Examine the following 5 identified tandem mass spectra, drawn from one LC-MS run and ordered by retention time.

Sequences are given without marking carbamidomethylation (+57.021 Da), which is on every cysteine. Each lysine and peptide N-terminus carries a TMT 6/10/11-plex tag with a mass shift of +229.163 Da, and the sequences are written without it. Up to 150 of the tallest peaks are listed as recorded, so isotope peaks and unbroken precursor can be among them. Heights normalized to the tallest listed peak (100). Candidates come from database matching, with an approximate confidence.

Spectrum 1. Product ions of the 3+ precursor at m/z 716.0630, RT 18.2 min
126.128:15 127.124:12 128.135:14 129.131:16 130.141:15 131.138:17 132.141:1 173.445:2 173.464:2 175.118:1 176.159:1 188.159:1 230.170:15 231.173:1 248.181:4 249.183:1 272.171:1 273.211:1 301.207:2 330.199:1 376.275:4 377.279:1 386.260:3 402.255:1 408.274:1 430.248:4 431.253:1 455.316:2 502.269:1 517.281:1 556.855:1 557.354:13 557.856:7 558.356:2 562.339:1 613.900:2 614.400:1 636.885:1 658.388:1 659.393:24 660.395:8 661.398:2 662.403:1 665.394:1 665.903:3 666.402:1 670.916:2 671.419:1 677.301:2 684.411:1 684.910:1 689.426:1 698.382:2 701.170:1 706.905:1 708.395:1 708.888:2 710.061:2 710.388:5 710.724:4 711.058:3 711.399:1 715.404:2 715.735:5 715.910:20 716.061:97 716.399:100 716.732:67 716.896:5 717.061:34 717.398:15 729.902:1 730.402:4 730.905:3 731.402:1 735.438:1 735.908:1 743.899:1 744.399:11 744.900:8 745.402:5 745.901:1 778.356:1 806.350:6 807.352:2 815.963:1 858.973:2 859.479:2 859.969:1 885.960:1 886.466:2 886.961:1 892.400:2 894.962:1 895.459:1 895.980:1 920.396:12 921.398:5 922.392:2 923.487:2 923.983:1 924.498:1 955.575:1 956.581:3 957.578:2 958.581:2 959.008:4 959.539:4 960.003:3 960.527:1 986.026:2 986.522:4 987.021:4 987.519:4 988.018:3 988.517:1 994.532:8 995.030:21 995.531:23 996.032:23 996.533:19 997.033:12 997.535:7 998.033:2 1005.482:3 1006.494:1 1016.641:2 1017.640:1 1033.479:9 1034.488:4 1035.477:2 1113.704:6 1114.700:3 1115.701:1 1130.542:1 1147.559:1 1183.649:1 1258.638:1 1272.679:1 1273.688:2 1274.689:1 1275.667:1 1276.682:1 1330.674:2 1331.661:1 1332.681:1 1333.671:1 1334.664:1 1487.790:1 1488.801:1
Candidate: AESCENLPKPGEK (very high)
PTMs: only the fixed ones; Elemental formula: C84[13C]12H159N20[15N]3O29S; Theoretical neutral mass: 2145.1708 Da; Matched intensity: 69%; Bonds covered: 11 of 12; Observed mass: 2145.167 Da
Assigned peaks: 126.128 is tag reporter | 127.124 is tag reporter | 128.135 is tag reporter | 129.131 is tag reporter | 130.141 is tag reporter | 131.138 is tag reporter | 132.141 is tag reporter 13C | 230.170 is intact tag | 231.173 is intact tag 13C | 273.211 is a1 | 301.207 is b1 | 330.199 is y4++ | 376.275 is y1 | 377.279 is y1 13C | 402.255 is a2 | 430.248 is b2 | 431.253 is b2 13C | 455.316 is internal PK | 517.281 is b3 | 557.354 is y6++ | 557.856 is y6++ 13C | 558.356 is y6++ 13C2 | 562.339 is y3 | 613.900 is y7++ | 614.400 is y7++ 13C | 659.393 is y4 | 660.395 is y4 13C | 661.398 is y4 13C2 | 662.403 is y4 13C3 | 670.916 is y8++ | 671.419 is y8++ 13C | 710.061 is precursor-H2O+++ | 710.388 is precursor-NH3+++ | 710.724 is precursor-NH3+++ 13C | 711.058 is precursor-NH3+++ 13C2 | 716.061 is precursor+++ | 716.399 is precursor+++ 13C | 716.732 is precursor+++ 13C2 | 717.061 is precursor+++ 13C3 | 735.438 is y9++ | 744.399 is b9++ | 744.900 is b9++ 13C | 745.402 is b9++ 13C2 | 745.901 is b9++ 13C3 | 778.356 is a5 | 806.350 is b5 | 807.352 is b5 13C | 858.973 is y11++ | 859.479 is y11++ 13C | 885.960 is b12++ | 886.466 is b12++ 13C | 886.961 is b12++ 13C2 | 892.400 is a6 | 920.396 is b6 | 921.398 is b6 13C | 923.487 is y12++ | 923.983 is y12++ 13C | 1005.482 is a7 | 1006.494 is a7 13C | 1016.641 is y5 | 1017.640 is y5 13C | 1033.479 is b7 | 1034.488 is b7 13C | 1113.704 is y6 | 1114.700 is y6 13C | 1115.701 is y6 13C2 | 1130.542 is b8 | 1487.790 is b9 | 1488.801 is b9 13C

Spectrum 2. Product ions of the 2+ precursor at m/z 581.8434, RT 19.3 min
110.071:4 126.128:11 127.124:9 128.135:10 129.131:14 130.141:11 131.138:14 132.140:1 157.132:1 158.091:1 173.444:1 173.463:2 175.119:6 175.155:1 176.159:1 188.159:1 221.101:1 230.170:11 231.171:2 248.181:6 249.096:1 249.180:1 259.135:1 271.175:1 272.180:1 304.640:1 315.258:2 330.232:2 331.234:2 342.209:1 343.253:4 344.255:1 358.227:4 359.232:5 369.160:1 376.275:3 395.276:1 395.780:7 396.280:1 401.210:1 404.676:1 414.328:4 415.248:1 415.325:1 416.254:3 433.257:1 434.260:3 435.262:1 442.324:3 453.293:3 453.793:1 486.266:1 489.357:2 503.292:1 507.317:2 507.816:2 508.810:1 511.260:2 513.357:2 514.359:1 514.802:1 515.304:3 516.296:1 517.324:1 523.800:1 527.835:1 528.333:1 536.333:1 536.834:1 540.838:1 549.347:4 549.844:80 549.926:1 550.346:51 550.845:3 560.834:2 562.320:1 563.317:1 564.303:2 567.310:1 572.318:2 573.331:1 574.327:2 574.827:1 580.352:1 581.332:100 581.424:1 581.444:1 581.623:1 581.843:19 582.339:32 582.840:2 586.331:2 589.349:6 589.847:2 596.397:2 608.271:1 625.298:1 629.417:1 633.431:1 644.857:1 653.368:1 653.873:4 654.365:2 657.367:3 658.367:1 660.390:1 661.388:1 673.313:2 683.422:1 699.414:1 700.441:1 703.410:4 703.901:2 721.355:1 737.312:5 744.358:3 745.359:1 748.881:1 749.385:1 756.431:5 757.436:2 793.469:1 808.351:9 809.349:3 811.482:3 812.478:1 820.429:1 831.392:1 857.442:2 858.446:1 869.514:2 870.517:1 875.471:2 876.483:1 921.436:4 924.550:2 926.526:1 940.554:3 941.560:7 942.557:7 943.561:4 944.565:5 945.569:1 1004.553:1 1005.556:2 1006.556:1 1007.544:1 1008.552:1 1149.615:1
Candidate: LVAM[+15.9949]SQLR (high)
PTMs: oxidation on M4; Elemental formula: C47[13C]4H92N13[15N]O14S; Theoretical neutral mass: 1161.6743 Da; Matched intensity: 46%; Bonds covered: 7 of 7; Observed mass: 1161.672 Da
Assigned peaks: 126.128 is tag reporter | 127.124 is tag reporter | 128.135 is tag reporter | 129.131 is tag reporter | 130.141 is tag reporter | 131.138 is tag reporter | 132.140 is tag reporter 13C | 158.091 is y1-NH3 | 175.119 is y1 | 230.170 is intact tag | 231.171 is intact tag 13C | 271.175 is y2-NH3 | 315.258 is a1 | 343.253 is b1 | 344.255 is b1 13C | 414.328 is a2 | 416.254 is y3 | 442.324 is b2 | 486.266 is y4-NH3 | 503.292 is y4 | 513.357 is b3 | 514.359 is b3 13C | 549.844 is precursor-CH4SO++ | 550.346 is precursor-CH4SO++ 13C | 550.845 is precursor-CH4SO++ 13C2 | 573.331 is precursor-NH3++ | 581.843 is precursor++ | 586.331 is y5-CH4SO | 596.397 is b4-CH4SO | 657.367 is y6-CH4SO | 658.367 is y6-CH4SO 13C | 660.390 is b4 | 661.388 is b4 13C | 683.422 is b5-CH4SO | 721.355 is y6 | 756.431 is y7-CH4SO | 757.436 is y7-CH4SO 13C | 811.482 is b6-CH4SO | 812.478 is b6-CH4SO 13C | 820.429 is y7 | 875.471 is b6

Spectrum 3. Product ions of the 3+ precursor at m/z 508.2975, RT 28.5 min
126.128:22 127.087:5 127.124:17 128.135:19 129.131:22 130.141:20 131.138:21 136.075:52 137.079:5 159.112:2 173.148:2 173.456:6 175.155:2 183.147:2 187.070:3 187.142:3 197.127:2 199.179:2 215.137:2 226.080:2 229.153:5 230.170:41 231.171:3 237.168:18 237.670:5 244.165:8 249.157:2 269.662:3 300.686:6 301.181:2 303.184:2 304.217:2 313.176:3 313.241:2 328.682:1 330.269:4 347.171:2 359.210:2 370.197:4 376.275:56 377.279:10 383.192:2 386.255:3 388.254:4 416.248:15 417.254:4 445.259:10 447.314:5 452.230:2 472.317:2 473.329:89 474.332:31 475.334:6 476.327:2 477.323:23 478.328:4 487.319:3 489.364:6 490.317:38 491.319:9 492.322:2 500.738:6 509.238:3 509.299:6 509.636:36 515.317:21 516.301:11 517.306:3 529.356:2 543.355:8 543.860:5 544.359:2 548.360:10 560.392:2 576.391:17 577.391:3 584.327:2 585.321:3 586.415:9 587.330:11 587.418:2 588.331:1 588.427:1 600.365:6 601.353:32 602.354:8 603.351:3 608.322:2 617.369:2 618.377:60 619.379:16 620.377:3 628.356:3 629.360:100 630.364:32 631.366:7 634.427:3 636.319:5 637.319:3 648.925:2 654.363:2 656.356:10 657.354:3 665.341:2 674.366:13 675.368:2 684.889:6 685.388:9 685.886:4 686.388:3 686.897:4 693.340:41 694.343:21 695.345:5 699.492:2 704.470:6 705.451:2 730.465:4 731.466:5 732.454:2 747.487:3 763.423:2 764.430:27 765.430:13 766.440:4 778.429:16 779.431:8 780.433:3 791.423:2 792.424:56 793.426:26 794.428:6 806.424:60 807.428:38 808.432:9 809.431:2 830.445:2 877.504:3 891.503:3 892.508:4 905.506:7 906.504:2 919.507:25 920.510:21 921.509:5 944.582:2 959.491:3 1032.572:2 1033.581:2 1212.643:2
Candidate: WVNYIQNK (very high)
PTMs: only the fixed ones; Elemental formula: C66[13C]8H113N15[15N]2O17; Theoretical neutral mass: 1521.8709 Da; Matched intensity: 50%; Bonds covered: 7 of 7; Observed mass: 1521.871 Da
Assigned peaks: 126.128 is tag reporter | 127.124 is tag reporter | 128.135 is tag reporter | 129.131 is tag reporter | 130.141 is tag reporter | 131.138 is tag reporter | 136.075 is Y immonium | 137.079 is Y immonium 13C | 230.170 is intact tag | 231.171 is intact tag 13C | 301.181 is y3-NH3++ | 376.275 is y1 | 377.279 is y1 13C | 388.254 is a1 | 416.248 is b1 | 417.254 is b1 13C | 487.319 is a2 | 490.317 is y2 | 491.319 is y2 13C | 492.322 is y2 13C2 | 515.317 is b2 | 600.365 is y3-H2O | 601.353 is y3-NH3 | 602.354 is y3-NH3 13C | 618.377 is y3 | 619.379 is y3 13C | 620.377 is y3 13C2 | 629.360 is b3 | 630.364 is b3 13C | 631.366 is b3 13C2 | 731.466 is y4 | 764.430 is a4 | 765.430 is a4 13C | 766.440 is a4 13C2 | 792.424 is b4 | 793.426 is b4 13C | 794.428 is b4 13C2 | 877.504 is y5-NH3 | 905.506 is b5 | 906.504 is b5 13C

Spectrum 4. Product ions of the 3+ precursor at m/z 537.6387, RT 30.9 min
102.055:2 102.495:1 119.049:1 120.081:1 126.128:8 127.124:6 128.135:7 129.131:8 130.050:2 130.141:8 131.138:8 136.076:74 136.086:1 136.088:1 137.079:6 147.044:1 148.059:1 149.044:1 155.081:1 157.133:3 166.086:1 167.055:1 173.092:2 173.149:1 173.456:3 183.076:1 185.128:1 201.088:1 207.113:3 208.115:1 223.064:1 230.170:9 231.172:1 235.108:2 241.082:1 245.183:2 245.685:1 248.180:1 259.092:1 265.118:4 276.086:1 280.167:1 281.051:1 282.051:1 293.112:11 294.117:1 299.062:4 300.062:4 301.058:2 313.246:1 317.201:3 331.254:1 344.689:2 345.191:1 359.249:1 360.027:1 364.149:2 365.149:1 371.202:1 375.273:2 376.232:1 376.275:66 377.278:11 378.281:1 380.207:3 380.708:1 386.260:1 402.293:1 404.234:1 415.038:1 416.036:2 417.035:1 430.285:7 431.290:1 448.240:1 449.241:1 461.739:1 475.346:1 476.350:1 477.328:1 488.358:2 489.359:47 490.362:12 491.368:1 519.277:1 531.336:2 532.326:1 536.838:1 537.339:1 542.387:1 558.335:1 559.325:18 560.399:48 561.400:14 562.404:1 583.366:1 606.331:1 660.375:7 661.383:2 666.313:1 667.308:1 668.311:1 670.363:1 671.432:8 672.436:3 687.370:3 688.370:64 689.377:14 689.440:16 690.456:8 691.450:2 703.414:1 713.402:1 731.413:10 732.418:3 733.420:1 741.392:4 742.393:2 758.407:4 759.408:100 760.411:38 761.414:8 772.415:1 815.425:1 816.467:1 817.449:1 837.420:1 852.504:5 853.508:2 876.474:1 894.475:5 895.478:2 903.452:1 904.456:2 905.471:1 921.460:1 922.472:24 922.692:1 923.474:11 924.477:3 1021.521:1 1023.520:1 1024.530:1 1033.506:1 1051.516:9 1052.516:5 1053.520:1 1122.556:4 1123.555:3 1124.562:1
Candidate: SLEEAYEALK (very high)
PTMs: only the fixed ones; Elemental formula: C67[13C]8H121N13[15N]2O23; Theoretical neutral mass: 1609.8969 Da; Matched intensity: 90%; Bonds covered: 9 of 9; Observed mass: 1609.894 Da
Assigned peaks: 102.055 is E immonium | 126.128 is tag reporter | 127.124 is tag reporter | 128.135 is tag reporter | 129.131 is tag reporter | 130.141 is tag reporter | 131.138 is tag reporter | 136.076 is Y immonium | 137.079 is Y immonium 13C | 157.133 is internal AL-CO | 173.092 is internal EA-CO | 183.076 is internal EA-H2O | 185.128 is internal AL | 201.088 is internal EA | 207.113 is internal AY-CO | 208.115 is internal AY-CO 13C | 230.170 is intact tag | 231.172 is intact tag 13C | 235.108 is internal AY | 241.082 is internal EE-H2O | 245.183 is y2++ | 245.685 is y2++ 13C | 259.092 is internal EE | 265.118 is internal YE-CO | 293.112 is internal YE | 294.117 is internal YE 13C | 317.201 is b1 | 359.249 is y1-NH3 | 364.149 is internal EAY | 365.149 is internal EAY 13C | 376.275 is y1 | 377.278 is y1 13C | 378.281 is y1 13C2 | 402.293 is a2 | 430.285 is b2 | 431.290 is b2 13C | 489.359 is y2 | 490.362 is y2 13C | 491.368 is y2 13C2 | 531.336 is a3 | 542.387 is y3-H2O | 559.325 is b3 | 560.399 is y3 | 561.400 is y3 13C | 562.404 is y3 13C2 | 660.375 is a4 | 661.383 is a4 13C | 670.363 is b4-H2O | 671.432 is y4-H2O | 672.436 is y4-H2O 13C | 688.370 is b4 | 689.377 is b4 13C | 689.440 is y4 | 731.413 is a5 | 732.418 is a5 13C | 733.420 is a5 13C2 | 741.392 is b5-H2O | 742.393 is b5-H2O 13C | 759.408 is b5 | 760.411 is b5 13C | 761.414 is b5 13C2 | 852.504 is y5 | 853.508 is y5 13C | 894.475 is a6 | 895.478 is a6 13C | 904.456 is b6-H2O | 922.472 is b6 | 923.474 is b6 13C | 924.477 is b6 13C2 | 1023.520 is a7 | 1024.530 is a7 13C | 1033.506 is b7-H2O | 1051.516 is b7 | 1052.516 is b7 13C | 1053.520 is b7 13C2 | 1122.556 is b8 | 1123.555 is b8 13C | 1124.562 is b8 13C2

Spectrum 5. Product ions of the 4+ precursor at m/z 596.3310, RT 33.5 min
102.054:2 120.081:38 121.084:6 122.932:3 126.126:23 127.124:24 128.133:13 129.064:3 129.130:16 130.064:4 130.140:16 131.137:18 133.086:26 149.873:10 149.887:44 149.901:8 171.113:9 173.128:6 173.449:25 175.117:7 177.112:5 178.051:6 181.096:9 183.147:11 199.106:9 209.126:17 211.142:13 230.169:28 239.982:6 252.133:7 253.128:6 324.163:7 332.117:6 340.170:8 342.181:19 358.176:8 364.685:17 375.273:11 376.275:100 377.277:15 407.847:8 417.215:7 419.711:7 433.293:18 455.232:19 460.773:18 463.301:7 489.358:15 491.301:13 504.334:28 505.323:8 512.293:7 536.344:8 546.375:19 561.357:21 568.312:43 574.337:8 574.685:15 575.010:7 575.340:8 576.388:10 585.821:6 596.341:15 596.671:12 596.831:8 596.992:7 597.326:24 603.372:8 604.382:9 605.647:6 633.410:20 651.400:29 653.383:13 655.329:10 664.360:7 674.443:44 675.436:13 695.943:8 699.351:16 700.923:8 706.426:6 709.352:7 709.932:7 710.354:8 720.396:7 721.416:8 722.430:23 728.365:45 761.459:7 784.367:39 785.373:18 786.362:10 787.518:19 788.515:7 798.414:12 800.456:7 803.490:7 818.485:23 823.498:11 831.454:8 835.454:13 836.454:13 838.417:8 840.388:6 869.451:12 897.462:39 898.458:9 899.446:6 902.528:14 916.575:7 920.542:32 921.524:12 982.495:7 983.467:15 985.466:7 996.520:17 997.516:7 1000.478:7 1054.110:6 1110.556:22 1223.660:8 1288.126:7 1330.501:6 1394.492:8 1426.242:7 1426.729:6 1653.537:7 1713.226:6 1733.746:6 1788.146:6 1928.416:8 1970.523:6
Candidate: DYFELVNIQNVGGAGSIK (very high)
PTMs: only the fixed ones; Elemental formula: C102[13C]8H174N24[15N]2O32; Theoretical neutral mass: 2381.2997 Da; Matched intensity: 31%; Bonds covered: 12 of 17; Observed mass: 2381.295 Da
Assigned peaks: 102.054 is E immonium | 120.081 is F immonium | 121.084 is F immonium 13C | 126.126 is tag reporter | 127.124 is tag reporter | 128.133 is tag reporter | 129.130 is tag reporter | 130.140 is tag reporter | 131.137 is tag reporter | 230.169 is intact tag | 376.275 is y1 | 377.277 is y1 13C | 489.358 is y2 | 576.388 is y3 | 633.410 is y4 | 655.329 is b3 | 761.459 is y6 | 784.367 is b4 | 785.373 is b4 13C | 818.485 is y7 | 869.451 is a5 | 897.462 is b5 | 898.458 is b5 13C | 996.520 is b6 | 997.516 is b6 13C | 1110.556 is b7 | 1223.660 is b8

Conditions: Sampled organism(s): Arabidopsis thaliana. Quantitative proteomics of Arabidopsis thaliana seedlings comparing the gr1 mutant with wild type. Samples were TMT 6-plex labelled, pooled and fractionated by high pH reverse-phase HPLC, so each run is one fraction of the mixed sample. Liquid nitrogen grinding, urea lysis, TCA precipitation, trypsin digestion, TMT 6-plex labelling, high pH RP-HPLC into 18 fractions, nanoLC-MS/MS on Q Exactive with EASY-nLC 1000. Recorded for this sample: material: seedling. Cleavage enzyme: trypsin. Mass spectrometer Q Exactive, fragmentation HCD.